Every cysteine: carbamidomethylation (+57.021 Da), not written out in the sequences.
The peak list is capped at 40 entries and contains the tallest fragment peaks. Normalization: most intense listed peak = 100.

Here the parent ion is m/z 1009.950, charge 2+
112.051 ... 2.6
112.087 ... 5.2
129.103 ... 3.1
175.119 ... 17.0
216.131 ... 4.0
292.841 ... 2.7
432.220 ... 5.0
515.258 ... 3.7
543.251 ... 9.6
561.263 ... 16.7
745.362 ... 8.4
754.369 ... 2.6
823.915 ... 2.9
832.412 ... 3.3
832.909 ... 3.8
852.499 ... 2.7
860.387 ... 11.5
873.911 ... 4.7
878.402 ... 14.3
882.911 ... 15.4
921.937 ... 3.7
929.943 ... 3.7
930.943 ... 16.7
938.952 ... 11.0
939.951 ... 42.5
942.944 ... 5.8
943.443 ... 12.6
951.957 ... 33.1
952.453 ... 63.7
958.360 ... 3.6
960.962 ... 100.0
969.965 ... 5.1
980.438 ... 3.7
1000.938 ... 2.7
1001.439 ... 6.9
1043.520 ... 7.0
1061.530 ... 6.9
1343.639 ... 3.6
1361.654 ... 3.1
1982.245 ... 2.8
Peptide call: AGETRFT(ph)DTRKDEQER (prob. 75%) or AGETRFTDT(ph)RKDEQER (prob. 20%) or AGET(ph)RFTDTRKDEQER (prob. 5%)
Protein match: Elongation factor 2 (EEF2, P13639)
Residues: 51-66
Fragment assignments for the leading candidate:
112.09 → R-NH3 immonium
175.12 → y1
432.22 → y3
515.26 → b5
543.25 → y4-H2O
561.26 → y4
745.36 → b7-H3PO4
832.41 → y13-H3PO4^2
832.91 → y13-H3PO4^2 iso1
860.39 → b8-H3PO4
873.91 → b15-H3PO4^2
958.36 → b8
960.96 → parent-H3PO4^2
1000.94 → parent-H2O^2
1001.44 → parent-NH3^2
1043.52 → y8-H2O
1061.53 → y8

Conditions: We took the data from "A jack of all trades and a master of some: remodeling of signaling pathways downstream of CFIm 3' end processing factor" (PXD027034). The sample analysed here came from Homo sapiens. These spectra were measured on Q Exactive HF.